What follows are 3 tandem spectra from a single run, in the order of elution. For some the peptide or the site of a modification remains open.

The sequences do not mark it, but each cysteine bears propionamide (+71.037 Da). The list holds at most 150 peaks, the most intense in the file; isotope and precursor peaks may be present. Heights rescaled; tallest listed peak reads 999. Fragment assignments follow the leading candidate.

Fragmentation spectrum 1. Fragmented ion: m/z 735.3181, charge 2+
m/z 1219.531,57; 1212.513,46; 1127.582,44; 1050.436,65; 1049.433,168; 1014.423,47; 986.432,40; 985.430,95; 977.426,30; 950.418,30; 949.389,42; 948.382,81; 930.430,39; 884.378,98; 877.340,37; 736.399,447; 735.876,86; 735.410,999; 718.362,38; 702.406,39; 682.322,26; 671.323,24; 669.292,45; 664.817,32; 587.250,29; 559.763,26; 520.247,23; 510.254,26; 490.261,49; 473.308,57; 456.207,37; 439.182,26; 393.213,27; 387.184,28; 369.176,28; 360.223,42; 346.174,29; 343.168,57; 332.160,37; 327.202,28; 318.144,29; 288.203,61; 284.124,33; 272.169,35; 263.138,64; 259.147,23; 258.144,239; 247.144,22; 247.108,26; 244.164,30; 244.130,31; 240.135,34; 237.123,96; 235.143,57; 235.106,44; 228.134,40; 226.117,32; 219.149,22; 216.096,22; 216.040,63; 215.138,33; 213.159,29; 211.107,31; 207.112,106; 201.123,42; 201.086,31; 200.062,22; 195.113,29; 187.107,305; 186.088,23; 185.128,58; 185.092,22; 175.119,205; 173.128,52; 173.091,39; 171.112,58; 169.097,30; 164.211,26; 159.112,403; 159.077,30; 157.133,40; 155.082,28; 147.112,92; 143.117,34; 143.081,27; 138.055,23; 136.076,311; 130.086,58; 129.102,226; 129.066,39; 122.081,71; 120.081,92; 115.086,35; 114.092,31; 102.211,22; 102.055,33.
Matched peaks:
147.112,y1
877.340,y6
439.182,y6(2+)
948.382,y7
1049.433,y8
1212.513,y9
187.107,b2
258.144,b3
884.378,b8
129.102,y1-H2O
130.086,y1-NH3
985.430,y8-CH4SO
1219.531,y10-CH4SO
169.097,b2-H2O
240.135,b3-H2O
159.112,a2
102.055,E immonium
136.076,Y immonium
259.147,b3+i
949.389,y7+i
986.432,y8-CH4SO+i
1050.436,y8+i
Top candidate: SVAYTAM(diox)QM(ox)YEK
Assignment confidence: fairly confident
Formula: C62H96N14O23S2 | Error: +0.2 ppm | Bond coverage: 7 of 11 | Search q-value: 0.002 | Measured neutral mass: 1468.622 Da

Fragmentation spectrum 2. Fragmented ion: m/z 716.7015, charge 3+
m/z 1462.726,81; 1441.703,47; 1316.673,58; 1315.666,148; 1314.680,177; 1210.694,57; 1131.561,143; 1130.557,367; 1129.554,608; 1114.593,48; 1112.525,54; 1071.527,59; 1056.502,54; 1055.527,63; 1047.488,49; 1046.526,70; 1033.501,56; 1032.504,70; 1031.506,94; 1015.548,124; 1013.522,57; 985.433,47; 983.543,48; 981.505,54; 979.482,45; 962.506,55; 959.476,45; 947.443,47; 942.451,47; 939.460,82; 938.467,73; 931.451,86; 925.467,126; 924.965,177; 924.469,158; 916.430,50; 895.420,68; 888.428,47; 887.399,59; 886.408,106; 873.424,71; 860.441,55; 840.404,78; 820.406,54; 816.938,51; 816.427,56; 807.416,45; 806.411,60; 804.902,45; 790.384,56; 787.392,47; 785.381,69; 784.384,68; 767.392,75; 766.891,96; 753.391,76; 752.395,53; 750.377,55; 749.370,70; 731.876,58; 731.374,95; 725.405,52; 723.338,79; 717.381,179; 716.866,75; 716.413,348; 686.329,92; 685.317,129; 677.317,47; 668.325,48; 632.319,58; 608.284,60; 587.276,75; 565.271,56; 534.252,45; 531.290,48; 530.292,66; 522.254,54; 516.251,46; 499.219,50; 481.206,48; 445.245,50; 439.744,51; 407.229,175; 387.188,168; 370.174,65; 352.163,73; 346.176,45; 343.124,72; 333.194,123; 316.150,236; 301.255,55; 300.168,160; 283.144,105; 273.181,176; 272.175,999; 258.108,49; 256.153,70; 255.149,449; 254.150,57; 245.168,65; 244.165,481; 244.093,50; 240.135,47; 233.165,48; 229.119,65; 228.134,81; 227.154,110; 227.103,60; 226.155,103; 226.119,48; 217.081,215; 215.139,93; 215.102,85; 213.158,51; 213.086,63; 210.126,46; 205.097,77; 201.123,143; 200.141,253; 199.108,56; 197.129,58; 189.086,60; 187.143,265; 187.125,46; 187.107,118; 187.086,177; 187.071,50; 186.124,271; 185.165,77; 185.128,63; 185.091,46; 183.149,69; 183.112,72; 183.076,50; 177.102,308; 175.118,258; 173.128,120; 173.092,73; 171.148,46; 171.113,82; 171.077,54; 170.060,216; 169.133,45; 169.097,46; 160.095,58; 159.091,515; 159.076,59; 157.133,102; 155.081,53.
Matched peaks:
244.165,y2
407.229,y3
522.254,y4
685.317,y5
784.384,y6
931.451,y7
1129.554,y9
1314.680,y11
731.374,y12(2+)
766.891,y13(2+)
816.427,y14(2+)
924.469,y16(2+)
300.168,b2
226.155,y2-H2O
1112.525,y9-NH3
804.902,b14-NH3(2+)
272.175,a2
316.150,internal-SEV
333.194,internal-FGK
346.176,internal-PTF
387.188,internal-SEVA
445.245,internal-PTFV
723.338,internal-PTFVYD
159.091,W immonium
160.095,W immonium+i
245.168,y2+i
273.181,a2+i
731.876,y12(2+)+i
767.392,y13(2+)+i
785.381,y6+i
924.965,y16(2+)+i
925.467,y16(2+)+2i
1130.557,y9+i
1131.561,y9+2i
Top candidate: WISEVAFGKPTFVYDYPK at M+1
Assignment confidence: confident
Formula: C106H147N21O27 | Bond coverage: 12 of 17 | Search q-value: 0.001 | Measured neutral mass: 2147.083 Da (M+1 peak)

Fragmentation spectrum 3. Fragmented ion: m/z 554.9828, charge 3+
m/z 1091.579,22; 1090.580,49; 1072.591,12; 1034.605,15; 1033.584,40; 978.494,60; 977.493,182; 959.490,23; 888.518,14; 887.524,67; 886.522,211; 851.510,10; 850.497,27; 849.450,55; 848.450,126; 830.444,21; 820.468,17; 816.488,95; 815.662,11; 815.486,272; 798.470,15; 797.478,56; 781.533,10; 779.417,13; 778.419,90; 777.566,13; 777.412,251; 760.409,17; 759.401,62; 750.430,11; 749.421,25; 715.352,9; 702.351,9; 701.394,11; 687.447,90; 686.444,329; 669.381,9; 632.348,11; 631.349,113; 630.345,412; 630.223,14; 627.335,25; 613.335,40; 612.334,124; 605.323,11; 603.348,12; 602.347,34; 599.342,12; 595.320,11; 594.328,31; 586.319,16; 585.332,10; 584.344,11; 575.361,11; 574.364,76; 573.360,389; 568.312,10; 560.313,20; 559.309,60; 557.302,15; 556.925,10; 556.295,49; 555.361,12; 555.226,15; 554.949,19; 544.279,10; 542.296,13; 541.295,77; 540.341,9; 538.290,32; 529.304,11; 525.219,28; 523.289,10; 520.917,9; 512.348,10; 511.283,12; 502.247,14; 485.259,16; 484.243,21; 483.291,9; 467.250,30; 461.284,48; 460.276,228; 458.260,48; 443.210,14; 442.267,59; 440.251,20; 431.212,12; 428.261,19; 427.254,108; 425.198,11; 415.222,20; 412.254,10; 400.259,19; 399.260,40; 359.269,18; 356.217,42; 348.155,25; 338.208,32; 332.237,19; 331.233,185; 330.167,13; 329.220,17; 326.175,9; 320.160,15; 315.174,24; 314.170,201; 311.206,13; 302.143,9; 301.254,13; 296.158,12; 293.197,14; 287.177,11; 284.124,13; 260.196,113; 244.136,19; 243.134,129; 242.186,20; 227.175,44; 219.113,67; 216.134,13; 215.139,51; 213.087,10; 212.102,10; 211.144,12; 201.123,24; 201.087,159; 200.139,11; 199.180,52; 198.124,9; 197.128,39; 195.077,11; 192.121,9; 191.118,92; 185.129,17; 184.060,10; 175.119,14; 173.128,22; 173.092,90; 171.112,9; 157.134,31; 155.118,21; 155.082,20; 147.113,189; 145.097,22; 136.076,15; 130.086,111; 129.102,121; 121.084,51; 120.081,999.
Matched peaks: -
Top candidate: no peptide assigned
Measured neutral mass: 1661.927 Da

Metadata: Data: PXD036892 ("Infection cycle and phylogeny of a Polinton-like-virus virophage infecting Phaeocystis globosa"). The sample: method: Q Exactive HF. The proteins had been digested by trypsin. Ions fragmented via HCD.